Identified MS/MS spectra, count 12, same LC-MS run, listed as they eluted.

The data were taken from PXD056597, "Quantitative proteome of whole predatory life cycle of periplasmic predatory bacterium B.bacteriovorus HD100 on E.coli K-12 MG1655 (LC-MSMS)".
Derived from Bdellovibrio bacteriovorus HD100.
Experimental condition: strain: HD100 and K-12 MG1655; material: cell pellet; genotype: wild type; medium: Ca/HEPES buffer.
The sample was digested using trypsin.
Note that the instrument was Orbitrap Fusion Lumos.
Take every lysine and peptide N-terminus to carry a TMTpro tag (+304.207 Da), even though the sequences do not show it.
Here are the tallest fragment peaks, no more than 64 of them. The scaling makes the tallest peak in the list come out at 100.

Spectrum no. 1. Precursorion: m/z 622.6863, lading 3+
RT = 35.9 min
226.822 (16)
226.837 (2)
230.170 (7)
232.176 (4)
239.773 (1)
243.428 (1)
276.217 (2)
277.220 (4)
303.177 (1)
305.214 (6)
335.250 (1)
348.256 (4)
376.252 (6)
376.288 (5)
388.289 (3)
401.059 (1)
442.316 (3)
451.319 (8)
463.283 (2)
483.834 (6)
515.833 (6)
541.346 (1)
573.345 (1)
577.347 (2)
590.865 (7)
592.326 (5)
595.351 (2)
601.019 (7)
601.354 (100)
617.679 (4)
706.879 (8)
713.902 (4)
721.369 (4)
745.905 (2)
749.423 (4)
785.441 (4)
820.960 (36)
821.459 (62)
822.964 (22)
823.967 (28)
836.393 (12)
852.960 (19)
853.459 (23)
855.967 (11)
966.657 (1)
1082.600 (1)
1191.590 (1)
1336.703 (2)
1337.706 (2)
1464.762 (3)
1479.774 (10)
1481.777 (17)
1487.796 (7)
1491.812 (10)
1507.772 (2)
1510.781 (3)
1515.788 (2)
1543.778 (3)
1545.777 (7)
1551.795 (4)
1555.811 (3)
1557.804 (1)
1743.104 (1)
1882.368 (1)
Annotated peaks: 601.354 is precursor-CH4SO+++; 836.393 is b5; 451.319 is y1; 483.834 is y3-CH4SO++; 305.214 is intact tag; 515.833 is y3++; 376.252 is b1; 592.326 is b3; 348.256 is a1; 721.369 is b4; 713.902 is y7-CH4SO++; 442.316 is y2++; 745.905 is y7++; 463.283 is b2; 541.346 is y4-CH4SO++; 966.657 is y3-CH4SO; 573.345 is y4++
Sequences that fit:
1. ASEEDM(ox)KK [highly likely, 90%]
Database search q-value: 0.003
Taxon: Bdellovibrio bacteriovorus
Order not fixed by the main ion series: none

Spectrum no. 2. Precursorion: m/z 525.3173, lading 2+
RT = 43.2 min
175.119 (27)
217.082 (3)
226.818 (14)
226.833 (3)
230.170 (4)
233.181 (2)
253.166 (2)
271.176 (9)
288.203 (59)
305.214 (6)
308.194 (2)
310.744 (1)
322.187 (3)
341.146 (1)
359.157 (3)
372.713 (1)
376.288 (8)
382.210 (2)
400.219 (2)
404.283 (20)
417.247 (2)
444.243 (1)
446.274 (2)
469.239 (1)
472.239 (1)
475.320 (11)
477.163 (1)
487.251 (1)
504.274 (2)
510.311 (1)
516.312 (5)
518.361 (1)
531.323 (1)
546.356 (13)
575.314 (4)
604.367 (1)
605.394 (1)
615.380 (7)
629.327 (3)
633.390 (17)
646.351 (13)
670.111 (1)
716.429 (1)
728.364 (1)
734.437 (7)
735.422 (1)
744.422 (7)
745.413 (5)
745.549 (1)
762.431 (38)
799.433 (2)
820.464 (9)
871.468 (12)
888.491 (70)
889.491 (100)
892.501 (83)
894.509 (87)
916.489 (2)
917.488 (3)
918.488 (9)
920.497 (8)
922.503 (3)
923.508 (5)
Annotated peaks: 288.203 is y2; 762.431 is b5; 175.119 is y1; 404.283 is b1; 633.390 is b4; 546.356 is b3; 646.351 is y6; 475.320 is b2; 271.176 is y2-NH3; 376.288 is a1; 744.422 is b5-H2O; 615.380 is b4-H2O; 734.437 is a5; 305.214 is intact tag; 516.312 is precursor-H2O++; 575.314 is y5; 629.327 is y6-NH3; 359.157 is internal AASE; 417.247 is y3; 504.274 is y4; 400.219 is y3-NH3; 605.394 is a4; 487.251 is y4-NH3; 518.361 is a3
Sequences that fit:
1. VAASELR [almost certain, 99%]
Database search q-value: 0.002
Taxon: Bdellovibrio bacteriovorus
Order not fixed by the main ion series: none

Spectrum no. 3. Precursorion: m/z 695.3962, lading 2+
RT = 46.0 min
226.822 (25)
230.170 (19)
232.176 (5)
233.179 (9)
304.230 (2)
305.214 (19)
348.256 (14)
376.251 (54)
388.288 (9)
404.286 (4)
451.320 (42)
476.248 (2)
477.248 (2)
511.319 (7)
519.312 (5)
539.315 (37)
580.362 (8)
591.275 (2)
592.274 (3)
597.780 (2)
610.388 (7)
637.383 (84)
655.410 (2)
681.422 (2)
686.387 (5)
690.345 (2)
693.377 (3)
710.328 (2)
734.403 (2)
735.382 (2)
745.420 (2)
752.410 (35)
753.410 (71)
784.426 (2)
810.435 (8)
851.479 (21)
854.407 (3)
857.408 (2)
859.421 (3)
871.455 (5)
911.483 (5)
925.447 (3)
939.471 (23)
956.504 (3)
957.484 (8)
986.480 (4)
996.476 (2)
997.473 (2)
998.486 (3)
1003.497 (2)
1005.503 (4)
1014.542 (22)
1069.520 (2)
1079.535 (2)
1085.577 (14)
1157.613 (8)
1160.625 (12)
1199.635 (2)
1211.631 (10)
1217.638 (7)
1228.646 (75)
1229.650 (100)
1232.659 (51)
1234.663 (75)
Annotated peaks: 637.383 is y3; 753.410 is b4; 376.251 is b1; 451.320 is y1; 539.315 is b2; 752.410 is y4; 939.471 is b6; 1014.542 is y6; 851.479 is y5; 305.214 is intact tag; 348.256 is a1; 810.435 is b5; 580.362 is y2; 511.319 is a2; 610.388 is a3; 911.483 is a6; 686.387 is precursor-H2O++; 734.403 is y4-H2O; 735.382 is y4-NH3
Sequences that fit:
1. AYVDGEK [almost certain, 99%]
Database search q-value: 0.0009
Taxon: Bdellovibrio bacteriovorus
Order not fixed by the main ion series: none

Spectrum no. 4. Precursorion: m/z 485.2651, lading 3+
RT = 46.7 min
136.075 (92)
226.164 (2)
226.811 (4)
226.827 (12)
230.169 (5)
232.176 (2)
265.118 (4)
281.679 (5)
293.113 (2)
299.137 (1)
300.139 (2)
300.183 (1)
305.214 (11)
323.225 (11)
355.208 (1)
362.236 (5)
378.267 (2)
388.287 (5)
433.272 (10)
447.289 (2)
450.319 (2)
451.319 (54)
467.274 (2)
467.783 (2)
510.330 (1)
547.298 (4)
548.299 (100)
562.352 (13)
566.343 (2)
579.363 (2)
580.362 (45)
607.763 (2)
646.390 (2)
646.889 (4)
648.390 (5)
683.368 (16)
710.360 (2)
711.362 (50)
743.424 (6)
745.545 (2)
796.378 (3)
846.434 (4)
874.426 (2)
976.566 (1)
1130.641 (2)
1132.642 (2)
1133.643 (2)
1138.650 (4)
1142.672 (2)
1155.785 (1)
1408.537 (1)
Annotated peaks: 548.299 is b3; 136.075 is Imm-Y; 451.319 is y1; 711.362 is b4; 580.362 is y2; 683.368 is a4; 562.352 is y2-H2O; 305.214 is intact tag; 433.272 is b2; 743.424 is y3; 281.679 is y2-H2O++; 362.236 is b1; 846.434 is a5; 265.118 is internal YE-CO; 874.426 is b5; 226.164 is y1++; 293.113 is internal YE
Sequences that fit:
1. GADYYEK [almost certain, 99%]
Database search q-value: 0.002
Taxon: Bdellovibrio bacteriovorus
Order not fixed by the main ion series: none

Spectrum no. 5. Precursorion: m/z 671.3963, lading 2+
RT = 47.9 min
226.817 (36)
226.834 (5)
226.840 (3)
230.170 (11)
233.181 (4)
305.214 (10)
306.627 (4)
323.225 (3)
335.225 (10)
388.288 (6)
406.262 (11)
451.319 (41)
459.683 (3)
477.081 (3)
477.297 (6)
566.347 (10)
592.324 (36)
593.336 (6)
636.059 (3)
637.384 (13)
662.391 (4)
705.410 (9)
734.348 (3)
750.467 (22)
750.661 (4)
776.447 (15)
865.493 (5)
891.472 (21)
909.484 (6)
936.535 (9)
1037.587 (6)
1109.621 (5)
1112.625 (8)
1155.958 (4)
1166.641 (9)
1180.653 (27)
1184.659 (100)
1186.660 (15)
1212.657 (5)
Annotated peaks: 451.319 is y1; 592.324 is b3; 750.467 is y4; 891.472 is b6; 776.447 is b5; 637.384 is y3; 406.262 is b1; 566.347 is y2; 305.214 is intact tag; 936.535 is y6; 705.410 is b4; 477.297 is b2; 865.493 is y5; 662.391 is precursor-H2O++
Sequences that fit:
1. TADLADK [almost certain, 99%]
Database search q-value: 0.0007
Taxon: Bdellovibrio bacteriovorus
Order not fixed by the main ion series: none

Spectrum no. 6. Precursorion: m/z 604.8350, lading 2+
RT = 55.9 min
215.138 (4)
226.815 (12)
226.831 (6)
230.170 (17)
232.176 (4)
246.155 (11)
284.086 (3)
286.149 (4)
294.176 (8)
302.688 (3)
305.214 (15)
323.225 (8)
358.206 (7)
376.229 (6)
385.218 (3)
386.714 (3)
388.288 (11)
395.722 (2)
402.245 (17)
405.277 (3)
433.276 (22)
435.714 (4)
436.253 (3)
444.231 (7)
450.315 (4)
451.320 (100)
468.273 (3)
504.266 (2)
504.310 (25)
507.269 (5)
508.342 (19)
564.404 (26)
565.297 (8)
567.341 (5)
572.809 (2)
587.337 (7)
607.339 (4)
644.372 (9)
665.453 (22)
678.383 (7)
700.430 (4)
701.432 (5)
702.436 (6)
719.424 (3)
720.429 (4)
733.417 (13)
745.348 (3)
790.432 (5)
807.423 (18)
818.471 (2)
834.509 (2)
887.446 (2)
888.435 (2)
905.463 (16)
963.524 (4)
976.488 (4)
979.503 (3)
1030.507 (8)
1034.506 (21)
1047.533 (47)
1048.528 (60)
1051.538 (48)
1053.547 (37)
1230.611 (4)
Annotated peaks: 807.423 is b4; 402.245 is y4; 305.214 is intact tag; 246.155 is y2; 644.372 is y6; 565.297 is b2; 678.383 is b3; 286.149 is y3-NH3; 436.253 is b1; 385.218 is y4-NH3
Sequences that fit:
1. MELEVGAR [highly likely, 90%]
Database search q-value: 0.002
Taxon: Bdellovibrio bacteriovorus
Order not fixed by the main ion series: V5-G6, A7-R8

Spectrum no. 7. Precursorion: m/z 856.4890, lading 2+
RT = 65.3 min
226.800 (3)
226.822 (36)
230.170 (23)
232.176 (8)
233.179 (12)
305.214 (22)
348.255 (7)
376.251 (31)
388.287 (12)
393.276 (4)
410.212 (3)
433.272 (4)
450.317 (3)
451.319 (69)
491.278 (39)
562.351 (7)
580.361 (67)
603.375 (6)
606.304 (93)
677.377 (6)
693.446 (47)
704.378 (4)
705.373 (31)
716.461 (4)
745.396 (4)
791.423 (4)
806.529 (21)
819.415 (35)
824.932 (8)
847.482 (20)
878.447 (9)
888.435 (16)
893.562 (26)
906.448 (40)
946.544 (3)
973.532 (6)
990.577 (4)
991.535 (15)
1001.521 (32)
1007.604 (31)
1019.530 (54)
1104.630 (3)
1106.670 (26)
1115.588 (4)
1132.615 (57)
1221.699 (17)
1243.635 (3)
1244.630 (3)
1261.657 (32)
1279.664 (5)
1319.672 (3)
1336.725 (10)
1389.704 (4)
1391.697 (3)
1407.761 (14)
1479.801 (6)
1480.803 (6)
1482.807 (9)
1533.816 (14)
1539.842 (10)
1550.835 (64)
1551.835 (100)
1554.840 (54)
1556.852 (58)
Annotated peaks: 606.304 is b3; 451.319 is y1; 580.361 is y2; 1132.615 is b8; 1019.530 is b7; 693.446 is y3; 906.448 is b6; 491.278 is b2; 819.415 is b5; 1001.521 is b7-H2O; 1261.657 is b9; 376.251 is b1; 1007.604 is y6; 705.373 is b4; 893.562 is y5; 1106.670 is y7; 305.214 is intact tag; 806.529 is y4; 847.482 is precursor-H2O++; 1221.699 is y8; 888.435 is b6-H2O; 991.535 is a7; 1336.725 is y9; 878.447 is a6; 562.351 is y2-H2O; 348.255 is a1; 677.377 is a4; 1115.588 is b8-NH3; 791.423 is a5; 990.577 is y6-NH3; 1244.630 is b9-NH3
Sequences that fit:
1. ADDVNSLIEK [almost certain, 99%]
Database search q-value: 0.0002
Taxon: Bdellovibrio bacteriovorus
Order not fixed by the main ion series: none

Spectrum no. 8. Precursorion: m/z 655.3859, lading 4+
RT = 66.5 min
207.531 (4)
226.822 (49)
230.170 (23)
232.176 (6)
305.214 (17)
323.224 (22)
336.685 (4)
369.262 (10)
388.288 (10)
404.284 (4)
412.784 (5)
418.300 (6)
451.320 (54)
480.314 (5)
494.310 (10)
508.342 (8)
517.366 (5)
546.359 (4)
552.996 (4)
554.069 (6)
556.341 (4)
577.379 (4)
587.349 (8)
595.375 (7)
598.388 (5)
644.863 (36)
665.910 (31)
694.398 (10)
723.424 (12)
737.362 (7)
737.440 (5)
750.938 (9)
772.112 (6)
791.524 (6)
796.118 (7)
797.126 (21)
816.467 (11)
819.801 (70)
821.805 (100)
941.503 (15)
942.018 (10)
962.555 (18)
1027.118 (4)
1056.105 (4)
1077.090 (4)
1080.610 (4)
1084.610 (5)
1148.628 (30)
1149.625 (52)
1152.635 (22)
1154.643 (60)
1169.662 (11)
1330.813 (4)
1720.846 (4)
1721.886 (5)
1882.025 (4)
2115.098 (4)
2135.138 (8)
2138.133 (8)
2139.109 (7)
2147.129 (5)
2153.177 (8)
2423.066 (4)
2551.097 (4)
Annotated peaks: 451.320 is y1; 644.863 is b5++; 665.910 is y10++; 962.555 is y7; 305.214 is intact tag; 941.503 is y14++; 723.424 is y11++; 816.467 is y12++; 694.398 is b6++; 369.262 is b1++; 494.310 is b3++; 750.938 is b7++; 508.342 is y2; 587.349 is b4++; 595.375 is y3; 1084.610 is b14++; 552.996 is b8+++; 1882.025 is y14; 1056.105 is b13++; 1330.813 is y10
Sequences that fit:
1. KSYWDVLRPQAASGK [almost certain, 99%]
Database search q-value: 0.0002
Taxon: Bdellovibrio bacteriovorus
Order not fixed by the main ion series: S2-Y3, P9-A12

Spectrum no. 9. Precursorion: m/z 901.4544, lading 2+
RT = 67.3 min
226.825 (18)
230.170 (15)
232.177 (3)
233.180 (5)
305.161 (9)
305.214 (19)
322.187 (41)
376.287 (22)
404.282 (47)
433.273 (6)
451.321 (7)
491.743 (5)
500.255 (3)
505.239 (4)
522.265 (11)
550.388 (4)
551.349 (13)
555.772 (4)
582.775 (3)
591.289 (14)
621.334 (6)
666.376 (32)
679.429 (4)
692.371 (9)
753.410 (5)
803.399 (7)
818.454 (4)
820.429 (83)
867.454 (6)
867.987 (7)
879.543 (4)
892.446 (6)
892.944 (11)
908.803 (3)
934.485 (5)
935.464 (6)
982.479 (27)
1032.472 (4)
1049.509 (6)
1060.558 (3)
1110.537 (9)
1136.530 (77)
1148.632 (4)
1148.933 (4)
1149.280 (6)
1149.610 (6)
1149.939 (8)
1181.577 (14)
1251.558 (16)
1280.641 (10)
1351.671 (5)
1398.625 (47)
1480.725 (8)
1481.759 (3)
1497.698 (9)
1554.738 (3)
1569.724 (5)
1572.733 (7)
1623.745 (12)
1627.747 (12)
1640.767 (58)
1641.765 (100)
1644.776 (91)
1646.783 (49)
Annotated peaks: 820.429 is y7; 1136.530 is y10; 404.282 is b1; 1398.625 is y12; 322.187 is y2; 666.376 is b3; 982.479 is b6; 376.287 is a1; 305.214 is intact tag; 1251.558 is y11; 1181.577 is b8; 551.349 is b2; 522.265 is y4; 892.944 is precursor-NH3++; 1280.641 is b9; 1110.537 is b7; 692.371 is y6; 305.161 is y2-NH3; 1480.725 is b11; 803.399 is y7-NH3; 867.454 is b5; 892.446 is precursor-H2O++; 935.464 is y8; 621.334 is y5; 1351.671 is b10; 753.410 is b4; 505.239 is y4-NH3; 1032.472 is y9-NH3
Sequences that fit:
1. VFDSNDQAVAEFR [almost certain, 99%]
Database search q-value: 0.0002
Taxon: Bdellovibrio bacteriovorus
Order not fixed by the main ion series: F12-R13

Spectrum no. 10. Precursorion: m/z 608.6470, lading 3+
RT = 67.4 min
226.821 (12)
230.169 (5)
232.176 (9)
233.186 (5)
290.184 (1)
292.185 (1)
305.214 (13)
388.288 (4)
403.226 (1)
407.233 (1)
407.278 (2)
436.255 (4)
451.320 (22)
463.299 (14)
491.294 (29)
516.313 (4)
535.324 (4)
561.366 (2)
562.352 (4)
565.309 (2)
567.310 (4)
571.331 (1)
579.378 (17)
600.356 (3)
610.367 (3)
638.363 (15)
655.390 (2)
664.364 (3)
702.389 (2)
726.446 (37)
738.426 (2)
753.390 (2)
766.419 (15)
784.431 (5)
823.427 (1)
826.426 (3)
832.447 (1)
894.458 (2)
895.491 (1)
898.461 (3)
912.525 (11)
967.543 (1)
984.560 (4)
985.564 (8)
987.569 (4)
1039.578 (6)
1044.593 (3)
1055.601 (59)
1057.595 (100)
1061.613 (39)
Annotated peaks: 305.214 is intact tag; 535.324 is b2; 436.255 is b1; 516.313 is y4; 664.364 is b3; 702.389 is y5; 403.226 is y3
Sequences that fit:
1. MVETNDQWIVER [highly likely, 90%]
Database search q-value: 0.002
Taxon: Bdellovibrio bacteriovorus
Order not fixed by the main ion series: T4-Q7, V10-R12

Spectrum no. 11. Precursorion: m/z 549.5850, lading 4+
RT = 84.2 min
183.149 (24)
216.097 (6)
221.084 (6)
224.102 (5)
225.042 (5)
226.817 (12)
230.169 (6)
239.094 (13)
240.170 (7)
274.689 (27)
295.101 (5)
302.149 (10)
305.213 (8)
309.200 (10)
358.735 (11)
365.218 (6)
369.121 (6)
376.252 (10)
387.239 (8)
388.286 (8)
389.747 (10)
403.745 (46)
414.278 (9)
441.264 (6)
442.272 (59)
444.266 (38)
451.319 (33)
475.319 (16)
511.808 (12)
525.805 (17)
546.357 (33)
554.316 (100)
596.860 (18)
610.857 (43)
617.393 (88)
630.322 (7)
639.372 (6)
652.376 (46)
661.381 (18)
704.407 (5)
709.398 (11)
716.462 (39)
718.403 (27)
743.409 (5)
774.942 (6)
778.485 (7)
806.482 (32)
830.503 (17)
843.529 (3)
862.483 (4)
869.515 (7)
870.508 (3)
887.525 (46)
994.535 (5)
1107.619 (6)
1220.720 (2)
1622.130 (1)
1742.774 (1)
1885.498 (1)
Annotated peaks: 554.316 is b8++; 442.272 is b1; 403.745 is b5++; 652.376 is b10-H2O++; 610.857 is b9++; 451.319 is y1; 806.482 is b5; 718.403 is b11++; 274.689 is y2++; 661.381 is b10++; 525.805 is b7++; 709.398 is b11-H2O++; 302.149 is internal PFG; 414.278 is a1; 305.213 is intact tag; 778.485 is a5; 630.322 is internal PFGITN; 216.097 is internal TN; 1107.619 is b8; 365.218 is internal PPGI; 774.942 is b12++
Sequences that fit:
1. HPPGIPFGITNLVPK [almost certain, 99%]
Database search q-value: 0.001
Taxon: Bdellovibrio bacteriovorus
Order not fixed by the main ion series: P2-I5, P6-F7

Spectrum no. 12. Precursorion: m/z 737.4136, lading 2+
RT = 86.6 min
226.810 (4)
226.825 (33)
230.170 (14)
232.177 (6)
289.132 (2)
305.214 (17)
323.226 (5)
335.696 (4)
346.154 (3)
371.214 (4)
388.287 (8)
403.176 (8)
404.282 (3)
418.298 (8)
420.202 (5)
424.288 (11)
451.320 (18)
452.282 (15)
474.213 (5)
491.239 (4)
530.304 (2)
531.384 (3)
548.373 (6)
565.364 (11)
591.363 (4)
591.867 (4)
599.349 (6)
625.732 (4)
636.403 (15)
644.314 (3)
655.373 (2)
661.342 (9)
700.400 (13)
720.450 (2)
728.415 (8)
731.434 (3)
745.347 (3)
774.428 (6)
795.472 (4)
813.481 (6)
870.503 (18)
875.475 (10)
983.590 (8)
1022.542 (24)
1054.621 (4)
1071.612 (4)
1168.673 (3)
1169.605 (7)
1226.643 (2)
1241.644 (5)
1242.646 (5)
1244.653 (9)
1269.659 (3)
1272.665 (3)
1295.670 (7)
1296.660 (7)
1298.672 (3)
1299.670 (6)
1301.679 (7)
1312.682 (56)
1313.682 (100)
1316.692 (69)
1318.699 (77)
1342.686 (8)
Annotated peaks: 1022.542 is y10; 870.503 is b5; 305.214 is intact tag; 452.282 is b1; 700.400 is b3; 424.288 is a1; 875.475 is y9; 661.342 is y7; 728.415 is precursor-H2O++; 983.590 is b6; 403.176 is y4-NH3; 774.428 is y8; 599.349 is b2; 813.481 is b4; 474.213 is y5-NH3; 420.202 is y4; 795.472 is b4-H2O; 1054.621 is b7; 491.239 is y5; 644.314 is y7-NH3; 1168.673 is b9; 346.154 is y3-NH3; 289.132 is y2-NH3
Sequences that fit:
1. FFTIGLAGGMR [almost certain, 99%]
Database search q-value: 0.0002
Taxon: Bdellovibrio bacteriovorus
Order not fixed by the main ion series: M10-R11